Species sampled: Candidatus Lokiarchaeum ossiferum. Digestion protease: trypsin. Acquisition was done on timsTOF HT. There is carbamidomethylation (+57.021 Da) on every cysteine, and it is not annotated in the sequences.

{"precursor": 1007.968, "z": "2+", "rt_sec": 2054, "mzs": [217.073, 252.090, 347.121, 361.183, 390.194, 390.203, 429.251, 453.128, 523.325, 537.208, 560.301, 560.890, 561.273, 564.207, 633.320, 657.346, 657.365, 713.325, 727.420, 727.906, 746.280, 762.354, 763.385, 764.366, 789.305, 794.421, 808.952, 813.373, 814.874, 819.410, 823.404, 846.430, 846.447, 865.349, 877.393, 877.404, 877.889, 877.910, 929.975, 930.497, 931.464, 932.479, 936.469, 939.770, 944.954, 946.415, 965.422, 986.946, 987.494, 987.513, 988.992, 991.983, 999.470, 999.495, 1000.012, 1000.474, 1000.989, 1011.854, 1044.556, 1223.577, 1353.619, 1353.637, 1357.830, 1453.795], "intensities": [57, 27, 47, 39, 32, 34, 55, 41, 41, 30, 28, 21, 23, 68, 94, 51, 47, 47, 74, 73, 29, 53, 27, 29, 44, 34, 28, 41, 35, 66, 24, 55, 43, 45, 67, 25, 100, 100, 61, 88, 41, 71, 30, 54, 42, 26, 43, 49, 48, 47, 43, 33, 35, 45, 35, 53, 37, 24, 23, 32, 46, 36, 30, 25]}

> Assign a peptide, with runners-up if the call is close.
{"FIEKDEDEYALTAEGER": 0.99}

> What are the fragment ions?
y3	361.183
b3	390.203
b5	633.320
y14^2	813.373
y8	846.430
b7	877.393
y15^2	877.889
b11	1353.619

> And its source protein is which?
DZANK-type domain-containing protein (NEF87_000704, A0ABY6HPD2), residues 62 to 78.

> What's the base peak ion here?
At m/z 877.889: y15^2, corresponding to the last 15 residues (EKDEDEYALTAEGER), charge 2+.